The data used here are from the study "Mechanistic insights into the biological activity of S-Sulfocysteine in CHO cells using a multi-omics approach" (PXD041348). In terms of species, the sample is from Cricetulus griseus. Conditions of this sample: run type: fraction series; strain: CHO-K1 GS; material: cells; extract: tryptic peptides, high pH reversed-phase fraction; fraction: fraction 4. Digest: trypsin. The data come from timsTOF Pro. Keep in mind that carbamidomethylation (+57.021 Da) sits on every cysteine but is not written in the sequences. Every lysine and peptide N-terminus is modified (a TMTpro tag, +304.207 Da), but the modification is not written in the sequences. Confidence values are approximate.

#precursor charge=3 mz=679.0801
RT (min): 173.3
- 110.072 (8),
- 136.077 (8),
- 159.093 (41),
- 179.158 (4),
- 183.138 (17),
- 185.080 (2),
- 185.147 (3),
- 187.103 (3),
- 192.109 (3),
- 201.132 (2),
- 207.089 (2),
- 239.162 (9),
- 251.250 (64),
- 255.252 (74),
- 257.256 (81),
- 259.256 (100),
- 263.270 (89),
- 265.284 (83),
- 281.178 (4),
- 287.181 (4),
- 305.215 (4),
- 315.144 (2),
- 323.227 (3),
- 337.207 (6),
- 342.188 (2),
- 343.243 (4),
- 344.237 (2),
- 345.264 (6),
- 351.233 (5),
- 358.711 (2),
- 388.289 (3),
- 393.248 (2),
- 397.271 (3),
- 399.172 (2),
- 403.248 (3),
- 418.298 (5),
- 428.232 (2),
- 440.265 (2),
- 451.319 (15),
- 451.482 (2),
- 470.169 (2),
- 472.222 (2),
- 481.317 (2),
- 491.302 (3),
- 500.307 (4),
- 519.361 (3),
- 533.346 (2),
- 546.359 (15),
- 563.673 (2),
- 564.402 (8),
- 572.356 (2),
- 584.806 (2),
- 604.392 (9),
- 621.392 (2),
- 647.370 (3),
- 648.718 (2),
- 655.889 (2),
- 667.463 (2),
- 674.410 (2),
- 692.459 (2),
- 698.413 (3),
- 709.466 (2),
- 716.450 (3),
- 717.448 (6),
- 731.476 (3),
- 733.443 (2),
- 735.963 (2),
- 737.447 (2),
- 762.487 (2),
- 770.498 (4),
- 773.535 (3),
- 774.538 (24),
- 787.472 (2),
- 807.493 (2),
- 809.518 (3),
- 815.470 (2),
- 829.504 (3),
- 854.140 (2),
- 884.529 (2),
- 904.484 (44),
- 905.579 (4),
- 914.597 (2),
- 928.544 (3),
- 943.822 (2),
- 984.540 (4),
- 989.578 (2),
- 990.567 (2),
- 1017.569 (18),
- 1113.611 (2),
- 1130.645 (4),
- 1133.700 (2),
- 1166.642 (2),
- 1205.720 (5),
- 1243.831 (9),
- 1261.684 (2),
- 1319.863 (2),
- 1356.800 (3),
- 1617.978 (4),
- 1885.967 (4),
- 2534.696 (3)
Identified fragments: 159.093 immonium W | 305.215 cleaved tag | 418.298 b1 | 451.319 y1 | 546.359 b2 | 564.402 y2 | 774.538 y4 | 904.484 b5 | 905.579 y5 | 989.578 a6 | 1017.569 b6 | 1130.645 b7 | 1261.684 b8
First choice: LQWGDILMPLLK
Estimated probability: 0.99
Chemical formula: C84[13C]14H161N17[15N]4O22S
Theoretical neutral mass: 2034.2197 Da
Backbone bonds with an ion: 8 of 11
Stretches of unproven order: W3-D5, P9-L10